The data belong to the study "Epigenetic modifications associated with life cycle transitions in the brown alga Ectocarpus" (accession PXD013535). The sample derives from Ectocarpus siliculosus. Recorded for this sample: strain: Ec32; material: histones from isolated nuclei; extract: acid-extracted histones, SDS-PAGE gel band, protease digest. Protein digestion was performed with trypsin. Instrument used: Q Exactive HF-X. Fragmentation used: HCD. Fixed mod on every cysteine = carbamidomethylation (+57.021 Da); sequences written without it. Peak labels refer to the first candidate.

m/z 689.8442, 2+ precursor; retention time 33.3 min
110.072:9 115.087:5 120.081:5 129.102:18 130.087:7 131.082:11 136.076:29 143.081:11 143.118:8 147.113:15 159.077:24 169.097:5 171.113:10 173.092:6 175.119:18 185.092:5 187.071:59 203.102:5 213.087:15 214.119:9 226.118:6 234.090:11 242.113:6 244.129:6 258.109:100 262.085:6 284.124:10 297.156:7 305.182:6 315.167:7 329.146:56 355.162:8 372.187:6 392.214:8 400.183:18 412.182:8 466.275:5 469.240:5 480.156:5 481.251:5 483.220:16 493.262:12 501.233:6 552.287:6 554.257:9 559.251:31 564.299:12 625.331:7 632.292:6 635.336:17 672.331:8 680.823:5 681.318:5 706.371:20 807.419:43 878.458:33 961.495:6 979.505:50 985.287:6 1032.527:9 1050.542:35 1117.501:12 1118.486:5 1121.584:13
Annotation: 147.113 y1 +K, 305.182 y3 +SA, 392.214 y4 +S, 493.262 y5 +T, 564.299 y6 +A, 635.336 y7 +A, 706.371 y8 +A, 807.419 y9 +T, 878.458 y10 +A, 979.505 y11 +T, 1050.542 y12 +A, 1121.584 y13 +A, 187.071 b2 +DA, 258.109 b3 +A, 329.146 b4 +A, 400.183 b5 +A, 501.233 b6 +T, 129.102 y1-H2O, 130.087 y1-NH3, 961.495 y11-H2O, 481.251 y11-H2O++, 1032.527 y12-H2O, 552.287 y13-H2O++, 483.220 b6-H2O, 554.257 b7-H2O, 159.077 a2, 372.187 a5, 115.087 internal AA-CO, 143.081 internal AA, 173.092 internal AT, 214.119 internal AAA, 226.118 internal AAT-H2O, 244.129 internal AAT, 315.167 internal AAAT
Best candidate: DAAAATATAAATSSAK, probability 99%
Modified residues: none
Share of listed intensity explained: 70%
Backbone bonds with an ion: 13 of 15
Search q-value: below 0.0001
Measured neutral mass: 1377.674 Da